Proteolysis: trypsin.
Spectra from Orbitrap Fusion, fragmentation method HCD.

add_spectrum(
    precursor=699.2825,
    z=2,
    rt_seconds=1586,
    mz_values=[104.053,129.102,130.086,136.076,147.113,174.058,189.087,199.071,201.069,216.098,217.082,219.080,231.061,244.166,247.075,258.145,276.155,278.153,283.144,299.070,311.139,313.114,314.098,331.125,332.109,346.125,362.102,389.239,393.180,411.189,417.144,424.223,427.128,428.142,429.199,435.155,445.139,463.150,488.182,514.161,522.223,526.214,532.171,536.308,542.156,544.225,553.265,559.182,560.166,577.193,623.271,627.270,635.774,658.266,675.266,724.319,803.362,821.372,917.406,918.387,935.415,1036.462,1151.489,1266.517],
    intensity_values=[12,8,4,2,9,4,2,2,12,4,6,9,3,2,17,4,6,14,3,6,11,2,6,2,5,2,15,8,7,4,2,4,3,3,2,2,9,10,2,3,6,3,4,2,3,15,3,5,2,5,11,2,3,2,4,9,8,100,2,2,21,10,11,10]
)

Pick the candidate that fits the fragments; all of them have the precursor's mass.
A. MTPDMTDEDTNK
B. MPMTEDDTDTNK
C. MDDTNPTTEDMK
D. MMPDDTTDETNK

C. How many b and y ions does each candidate match? 2 for A, 2 for B, 16 for C and 2 for D.

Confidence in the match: very high
Fragment annotation:
| m/z | ion |
|---|---|
| 821.372 | y7 |
| 935.415 | y8 |
| 247.075 | b2 |
| 362.102 | b3 |
| 544.225 | int. PTTED |
| 278.153 | y2 |
| 104.053 | imm M |
| 1151.489 | y10 |
| 623.271 | y5 |
| 1266.517 | y11 |
| 1036.462 | y9 |
| 463.150 | b4 |
| 724.319 | y6 |
| 445.139 | b4-H2O |
| 219.080 | a2 |
| 147.113 | y1 |
| 129.102 | y1-H2O |
| 803.362 | y7-H2O |
| 393.180 | y3 |
| 522.223 | y4 |
| 314.098 | int. DDT-H2O |
| 217.082 | int. DT |
| 559.182 | b5-H2O |
| 577.193 | b5 |
| 332.109 | int. DDT |
| 675.266 | int. PTTEDM |
| 411.189 | y7++ |
| 216.098 | int. TN |
| 130.086 | y1-NH3 |
| 231.061 | int. DD |
| 313.114 | int. DTN-H2O |
| 346.125 | int. TED |
| 199.071 | int. DT-H2O |
| 189.087 | int. DT-CO |
| 560.166 | b5-NH3 |
| 331.125 | int. DTN |
| 918.387 | y8-NH3 |
| 429.199 | int. PTTE |
| 435.155 | a4 |
| 917.406 | y8-H2O |